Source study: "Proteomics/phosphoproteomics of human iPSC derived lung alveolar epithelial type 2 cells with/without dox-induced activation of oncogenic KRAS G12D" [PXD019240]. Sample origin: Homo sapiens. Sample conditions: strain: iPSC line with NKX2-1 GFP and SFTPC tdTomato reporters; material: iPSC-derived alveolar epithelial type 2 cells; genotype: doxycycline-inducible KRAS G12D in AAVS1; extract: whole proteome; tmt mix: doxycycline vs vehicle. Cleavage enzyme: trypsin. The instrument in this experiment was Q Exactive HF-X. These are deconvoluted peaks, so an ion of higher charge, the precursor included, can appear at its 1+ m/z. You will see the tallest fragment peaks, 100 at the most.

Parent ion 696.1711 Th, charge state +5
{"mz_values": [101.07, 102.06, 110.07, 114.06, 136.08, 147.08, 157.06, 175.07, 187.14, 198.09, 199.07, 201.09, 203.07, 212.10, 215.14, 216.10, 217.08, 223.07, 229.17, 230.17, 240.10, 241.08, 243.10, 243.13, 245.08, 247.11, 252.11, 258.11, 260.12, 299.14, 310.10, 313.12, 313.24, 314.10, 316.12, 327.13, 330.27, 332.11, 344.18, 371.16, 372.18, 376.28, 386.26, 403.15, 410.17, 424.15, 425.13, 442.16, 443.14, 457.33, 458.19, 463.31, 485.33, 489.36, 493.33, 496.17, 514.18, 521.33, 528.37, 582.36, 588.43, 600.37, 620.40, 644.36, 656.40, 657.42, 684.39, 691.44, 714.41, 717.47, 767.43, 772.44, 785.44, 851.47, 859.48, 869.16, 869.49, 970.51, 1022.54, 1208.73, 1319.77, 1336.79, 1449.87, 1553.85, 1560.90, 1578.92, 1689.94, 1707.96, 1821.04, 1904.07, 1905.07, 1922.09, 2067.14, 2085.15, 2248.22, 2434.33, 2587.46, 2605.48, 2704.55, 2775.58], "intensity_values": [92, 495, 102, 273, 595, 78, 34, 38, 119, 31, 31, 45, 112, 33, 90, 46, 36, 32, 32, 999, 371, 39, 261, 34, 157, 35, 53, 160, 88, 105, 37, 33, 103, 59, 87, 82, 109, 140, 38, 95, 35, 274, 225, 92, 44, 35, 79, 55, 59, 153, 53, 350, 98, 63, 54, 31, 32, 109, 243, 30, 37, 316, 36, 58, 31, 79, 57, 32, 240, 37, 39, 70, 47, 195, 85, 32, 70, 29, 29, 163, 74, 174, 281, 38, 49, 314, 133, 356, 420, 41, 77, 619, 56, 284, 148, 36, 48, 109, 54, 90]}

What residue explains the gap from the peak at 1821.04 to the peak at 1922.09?
Peak-to-peak difference 101.05; matches threonine (T), residue mass 101.05.

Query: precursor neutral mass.
3475.819 Da, found by subtracting 1.00728 from the m/z and multiplying the difference by 5.

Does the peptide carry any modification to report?
Yes, it is modified: acetylation on the N-terminus, a TMT 6/10/11-plex tag on K9, a TMT 6/10/11-plex tag on K18 and a TMT 6/10/11-plex tag on K23.

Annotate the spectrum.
{"Imm-Q": 101.07, "Imm-E": 102.06, "Imm-H": 110.07, "b_1": 114.06, "Imm-Y": 136.08, "internal-SD-CO": 175.07, "internal-TL-CO": 187.14, "internal-QS-H2O": 198.09, "internal-EA": 201.09, "internal-SD": 203.07, "internal-TL": 215.14, "internal-QS": 216.10, "internal-DE-CO": 217.08, "cleaved tag": 230.17, "internal-EQ-H2O": 240.10, "b_2": 243.10, "internal-LE": 243.13, "internal-DE": 245.08, "internal-HN": 252.11, "internal-EQ": 258.11, "internal-YY-CO": 299.14, "internal-SDE-H2O": 314.10, "internal-DEA": 316.12, "internal-YY": 327.13, "internal-SDE": 332.11, "internal-TLE": 344.18, "b_3": 371.16, "internal-LEE": 372.18, "y_1": 376.28, "internal-SDEA": 403.15, "internal-VK[+229.1629]": 457.33, "b_4": 458.19, "y_2": 463.31, "internal-K[+229.1629]Y-CO": 493.33, "internal-K[+229.1629]Y": 521.33, "internal-AVK[+229.1629]": 528.37, "y_3-H2O": 582.36, "y_3": 600.37, "internal-VK[+229.1629]Y": 620.40, "internal-EAVK[+229.1629]": 657.42, "internal-K[+229.1629]YY": 684.39, "internal-AVK[+229.1629]Y": 691.44, "y_4": 714.41, "internal-K[+229.1629]YYT": 785.44, "y_5": 851.47, "y_15+++": 869.16, "y_15+++ iso1": 869.49, "y_6": 1208.73, "y_7-NH3": 1319.77, "y_7": 1336.79, "y_8": 1449.87, "y_20++": 1553.85, "y_9-H2O": 1560.90, "y_9": 1578.92, "y_10-H2O": 1689.94, "y_10": 1707.96, "y_11": 1821.04, "y_12-H2O": 1904.07, "y_12-NH3": 1905.07, "y_12": 1922.09, "y_13-H2O": 2067.14, "y_13": 2085.15, "y_14": 2248.22, "y_15-H2O": 2587.46, "y_15": 2605.48, "y_16": 2704.55, "y_17": 2775.58}

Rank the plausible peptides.
1. [+42.0106]-AEQSDEAVK[+229.1629]YYTLEEIQK[+229.1629]HNHSK[+229.1629]: 99%

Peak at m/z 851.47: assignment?
m/z 851.47, ion y_5, the last 5 residues (HNHSK), charge 1+.

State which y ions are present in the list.
y1, y2, y3, y4, y5, y6, y7, y8, y9, y10, y11, y12, y13, y14, y15, y16, y17 and y20.

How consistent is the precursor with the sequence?
A theoretical m/z of 696.1711 puts the error at 0.0 ppm.

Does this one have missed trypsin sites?
2 left uncut: after K9 and K18.